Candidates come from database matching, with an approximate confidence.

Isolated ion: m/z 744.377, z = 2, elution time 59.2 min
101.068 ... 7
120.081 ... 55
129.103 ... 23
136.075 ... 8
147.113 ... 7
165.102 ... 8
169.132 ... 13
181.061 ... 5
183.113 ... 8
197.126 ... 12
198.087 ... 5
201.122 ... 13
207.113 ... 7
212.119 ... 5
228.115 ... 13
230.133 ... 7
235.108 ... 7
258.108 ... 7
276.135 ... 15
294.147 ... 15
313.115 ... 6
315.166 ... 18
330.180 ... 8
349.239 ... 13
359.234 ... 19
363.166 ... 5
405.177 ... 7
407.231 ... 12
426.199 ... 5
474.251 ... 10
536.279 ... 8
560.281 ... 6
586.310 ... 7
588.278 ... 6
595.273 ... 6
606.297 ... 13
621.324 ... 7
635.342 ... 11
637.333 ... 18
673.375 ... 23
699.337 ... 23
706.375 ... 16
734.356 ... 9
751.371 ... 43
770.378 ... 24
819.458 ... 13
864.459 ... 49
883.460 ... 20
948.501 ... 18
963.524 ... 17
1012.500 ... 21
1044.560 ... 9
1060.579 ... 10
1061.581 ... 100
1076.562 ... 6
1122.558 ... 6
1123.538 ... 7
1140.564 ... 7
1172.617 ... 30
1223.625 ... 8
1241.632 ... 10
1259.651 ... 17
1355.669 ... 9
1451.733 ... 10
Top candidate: LSFQELAYEIM[+15.9949]K (confidence 0.99)
Formula: C68H106N14O21S
Explained intensity: 39%
Bond coverage: 10 of 11
Peak annotations:
147.113	y1+
294.147	y2+
407.231	y3+
536.279	y4+
699.337	y5+
770.378	y6+
883.460	y7+
1012.500	y8+
1140.564	y9+
201.122	b2+
129.103	y1-H2O+
276.135	y2-H2O+
635.342	y5-CH4SO+
706.375	y6-CH4SO+
819.458	y7-CH4SO+
948.501	y8-CH4SO+
1076.562	y9-CH4SO+
1122.558	y9-H2O+
1123.538	y9-NH3+
1223.625	y10-CH4SO+
183.113	b2-H2O+
330.180	b3-H2O+
363.166	internal SFQ
405.177	internal FQE
120.081	imm(F)
136.075	imm(Y)

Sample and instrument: Proteins were cut into peptides with trypsin.